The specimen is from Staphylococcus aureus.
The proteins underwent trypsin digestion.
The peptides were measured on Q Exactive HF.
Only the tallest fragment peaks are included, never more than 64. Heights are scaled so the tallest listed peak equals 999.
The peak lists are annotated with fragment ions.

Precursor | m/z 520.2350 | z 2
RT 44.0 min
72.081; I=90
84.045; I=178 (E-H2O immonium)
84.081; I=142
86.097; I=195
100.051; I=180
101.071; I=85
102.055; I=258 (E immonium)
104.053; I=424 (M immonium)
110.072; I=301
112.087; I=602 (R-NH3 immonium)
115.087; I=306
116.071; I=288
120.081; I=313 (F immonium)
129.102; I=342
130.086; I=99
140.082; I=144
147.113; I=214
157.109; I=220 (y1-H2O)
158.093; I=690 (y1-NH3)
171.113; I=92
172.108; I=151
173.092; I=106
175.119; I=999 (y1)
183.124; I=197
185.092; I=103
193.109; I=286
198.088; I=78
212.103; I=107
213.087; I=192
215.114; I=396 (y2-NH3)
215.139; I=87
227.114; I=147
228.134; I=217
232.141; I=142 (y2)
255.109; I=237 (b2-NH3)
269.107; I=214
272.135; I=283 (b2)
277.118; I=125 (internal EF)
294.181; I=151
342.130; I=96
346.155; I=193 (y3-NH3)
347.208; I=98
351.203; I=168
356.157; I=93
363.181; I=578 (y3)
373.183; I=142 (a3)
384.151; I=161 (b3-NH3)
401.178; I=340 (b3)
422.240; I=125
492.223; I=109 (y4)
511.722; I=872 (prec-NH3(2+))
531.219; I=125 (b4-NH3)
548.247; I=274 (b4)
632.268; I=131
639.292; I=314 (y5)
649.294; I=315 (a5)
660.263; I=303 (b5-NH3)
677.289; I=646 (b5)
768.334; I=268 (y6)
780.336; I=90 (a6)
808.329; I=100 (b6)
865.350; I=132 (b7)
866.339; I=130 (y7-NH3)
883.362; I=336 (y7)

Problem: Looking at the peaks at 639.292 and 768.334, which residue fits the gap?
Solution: The gap is 129.042, which matches glutamate (E), residue mass 129.043.

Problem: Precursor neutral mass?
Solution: 1038.455 Da, calculated as (m/z − 1.00728) × 2.

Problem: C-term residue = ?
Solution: That is arginine (R).

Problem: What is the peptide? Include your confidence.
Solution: RDEFEMGR
P(correct): 0.99

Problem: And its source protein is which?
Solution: Aminomethyltransferase (gcvT, P64224), residues 333 to 340.